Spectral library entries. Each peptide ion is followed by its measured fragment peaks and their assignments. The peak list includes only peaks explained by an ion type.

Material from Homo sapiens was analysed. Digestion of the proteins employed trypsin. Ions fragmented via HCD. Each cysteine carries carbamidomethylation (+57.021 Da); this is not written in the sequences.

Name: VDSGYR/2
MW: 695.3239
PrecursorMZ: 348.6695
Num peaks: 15
136.076 15 imm Y
158.092 6 y1-17
175.119 17 y1
187.108 17 a2
215.103 15 b2
308.125 2 internal-SGY
321.156 6 y2-17
338.183 4 y2
378.179 4 y3-17
395.203 10 y3
464.225 4 y4-18
465.212 6 y4-17
482.236 100 y4
579.253 21 y5-18
597.263 46 y5
Posterior probability: 0.99